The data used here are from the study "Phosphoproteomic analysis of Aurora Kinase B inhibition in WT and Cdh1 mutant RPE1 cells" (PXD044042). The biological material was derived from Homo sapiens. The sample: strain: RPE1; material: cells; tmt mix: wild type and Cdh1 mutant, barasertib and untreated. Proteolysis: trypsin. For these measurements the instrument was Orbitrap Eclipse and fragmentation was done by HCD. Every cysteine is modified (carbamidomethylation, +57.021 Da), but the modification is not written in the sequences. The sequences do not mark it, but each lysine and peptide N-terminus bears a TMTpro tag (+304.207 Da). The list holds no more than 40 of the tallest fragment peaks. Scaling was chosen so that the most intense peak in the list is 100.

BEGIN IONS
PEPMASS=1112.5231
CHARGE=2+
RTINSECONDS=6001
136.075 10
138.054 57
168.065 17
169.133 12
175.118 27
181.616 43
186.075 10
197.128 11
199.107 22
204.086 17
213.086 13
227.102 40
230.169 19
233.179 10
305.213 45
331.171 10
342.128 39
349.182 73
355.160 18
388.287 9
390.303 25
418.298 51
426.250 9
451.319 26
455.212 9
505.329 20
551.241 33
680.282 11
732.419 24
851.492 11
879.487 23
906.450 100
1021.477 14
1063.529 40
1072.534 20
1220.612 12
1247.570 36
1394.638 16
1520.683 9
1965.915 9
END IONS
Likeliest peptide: LSTGS(+79.97)FPEDLLESDSSR
Match confidence: strong, 95%
Other candidates: LST(+79.97)GSFPEDLLESDSSR - very weak, 5%
Modified residues: phosphorylation on S5 | Intensity explained: 68% | Taxon: Homo sapiens | Precursor neutral mass: 2223.032 Da | Stretches of unproven order: T3-S5, P7-E8, S13-D14
Fragment matches, taking the likeliest candidate:
ion	m/z
y1	175.118
y3	349.182
y5	551.241
y6	680.282
y8	906.450
y9	1021.477
y11	1247.570
y12	1394.638
b1	418.298
b2	505.329
y3-H2O	331.171
y14-H3PO4	1520.683
b5-H3PO4	732.419
b6-H3PO4	879.487
b9-H3PO4	1220.612
a1	390.303
precursor-H3PO4 2+	1063.529
PE-CO internal	199.107
PE internal	227.102
PED internal	342.128
PEDL internal	455.212
intact tag	305.213